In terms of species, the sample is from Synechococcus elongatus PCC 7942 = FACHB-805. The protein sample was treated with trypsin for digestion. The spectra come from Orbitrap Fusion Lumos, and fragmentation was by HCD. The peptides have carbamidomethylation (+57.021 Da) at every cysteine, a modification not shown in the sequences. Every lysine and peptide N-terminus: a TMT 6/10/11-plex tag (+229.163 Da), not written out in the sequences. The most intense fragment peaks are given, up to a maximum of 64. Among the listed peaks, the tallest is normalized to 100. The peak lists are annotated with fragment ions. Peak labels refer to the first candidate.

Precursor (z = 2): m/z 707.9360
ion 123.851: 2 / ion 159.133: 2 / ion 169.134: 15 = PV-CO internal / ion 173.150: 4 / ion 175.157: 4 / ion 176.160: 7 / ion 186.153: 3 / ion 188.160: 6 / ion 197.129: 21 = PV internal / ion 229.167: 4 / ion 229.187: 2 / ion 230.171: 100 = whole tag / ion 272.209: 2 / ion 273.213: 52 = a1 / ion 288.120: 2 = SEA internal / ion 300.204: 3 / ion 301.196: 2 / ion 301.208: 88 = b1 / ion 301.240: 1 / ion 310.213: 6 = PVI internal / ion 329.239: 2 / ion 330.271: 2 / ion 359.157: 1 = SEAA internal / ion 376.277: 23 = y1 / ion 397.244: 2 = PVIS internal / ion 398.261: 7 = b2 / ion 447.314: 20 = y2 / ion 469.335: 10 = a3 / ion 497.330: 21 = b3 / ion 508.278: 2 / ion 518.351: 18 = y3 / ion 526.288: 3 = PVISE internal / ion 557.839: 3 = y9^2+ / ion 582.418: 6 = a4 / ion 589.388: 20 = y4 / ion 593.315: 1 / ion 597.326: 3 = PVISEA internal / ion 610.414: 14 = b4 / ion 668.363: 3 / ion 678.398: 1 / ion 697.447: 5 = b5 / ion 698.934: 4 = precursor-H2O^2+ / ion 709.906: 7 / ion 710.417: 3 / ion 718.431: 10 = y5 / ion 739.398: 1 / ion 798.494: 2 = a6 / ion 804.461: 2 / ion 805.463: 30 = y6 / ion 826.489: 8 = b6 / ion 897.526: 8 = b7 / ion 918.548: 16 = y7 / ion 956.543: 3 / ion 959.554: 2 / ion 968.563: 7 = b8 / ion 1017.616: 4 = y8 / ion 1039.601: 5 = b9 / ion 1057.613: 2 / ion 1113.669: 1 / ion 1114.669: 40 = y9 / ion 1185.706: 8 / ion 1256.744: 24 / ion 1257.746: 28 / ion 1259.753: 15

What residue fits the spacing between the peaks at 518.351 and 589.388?
Measured gap 71.037 versus residue mass 71.037: a match to alanine (A).

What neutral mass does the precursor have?
Take the m/z, subtract 1.00728, multiply what remains by 2, and you get 1413.857 Da.

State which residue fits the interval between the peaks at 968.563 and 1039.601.
The gap amounts to 71.038; the matching residue is alanine (A) at residue mass 71.037.

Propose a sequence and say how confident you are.
APVISEAAAK
Estimated confidence: near certain

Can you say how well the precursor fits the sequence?
The theoretical m/z is 707.9371, which gives an error of -1.6 ppm.

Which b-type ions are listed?
b1, b2, b3, b4, b5, b6, b7, b8 and b9.

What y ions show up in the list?
y1, y2, y3, y4, y5, y6, y7, y8 and y9.